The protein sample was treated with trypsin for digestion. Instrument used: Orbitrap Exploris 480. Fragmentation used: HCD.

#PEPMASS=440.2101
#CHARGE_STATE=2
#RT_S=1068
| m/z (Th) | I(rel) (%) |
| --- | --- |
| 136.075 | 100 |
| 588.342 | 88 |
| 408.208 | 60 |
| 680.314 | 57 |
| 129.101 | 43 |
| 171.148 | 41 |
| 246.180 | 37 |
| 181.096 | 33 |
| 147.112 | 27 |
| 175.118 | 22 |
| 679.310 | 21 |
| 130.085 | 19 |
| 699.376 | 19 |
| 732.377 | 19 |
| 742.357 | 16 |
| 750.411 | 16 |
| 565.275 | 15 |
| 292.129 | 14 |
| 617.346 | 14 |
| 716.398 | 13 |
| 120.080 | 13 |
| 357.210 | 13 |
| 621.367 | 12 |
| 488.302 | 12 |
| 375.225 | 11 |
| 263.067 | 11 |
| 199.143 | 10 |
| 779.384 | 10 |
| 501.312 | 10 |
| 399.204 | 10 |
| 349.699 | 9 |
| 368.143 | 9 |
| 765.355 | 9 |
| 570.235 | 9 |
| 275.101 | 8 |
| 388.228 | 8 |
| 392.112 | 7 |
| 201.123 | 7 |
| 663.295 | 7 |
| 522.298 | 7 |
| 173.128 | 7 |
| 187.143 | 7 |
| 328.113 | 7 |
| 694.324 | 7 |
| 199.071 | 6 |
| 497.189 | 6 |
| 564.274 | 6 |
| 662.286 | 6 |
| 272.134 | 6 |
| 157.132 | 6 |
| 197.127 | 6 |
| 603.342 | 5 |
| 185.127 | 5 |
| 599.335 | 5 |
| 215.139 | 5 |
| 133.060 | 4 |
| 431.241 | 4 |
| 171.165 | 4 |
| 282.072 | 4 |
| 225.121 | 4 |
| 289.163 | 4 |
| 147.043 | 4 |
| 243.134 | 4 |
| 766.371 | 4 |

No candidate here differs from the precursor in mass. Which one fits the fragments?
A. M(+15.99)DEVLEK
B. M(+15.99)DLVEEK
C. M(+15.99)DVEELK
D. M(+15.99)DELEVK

The answer is D, M(+15.99)DELEVK.

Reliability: 0.99
Marked peaks:
129.101: y1-18
130.085: y1-17
147.112: y1
199.071: b2-64
246.180: y2
263.067: b2
328.113: b3-64
357.210: y3-18
375.225: y3
392.112: b3
408.208: precursor-64^2+
488.302: y4
570.235: b5-64
599.335: y5-18
617.346: y5
732.377: y6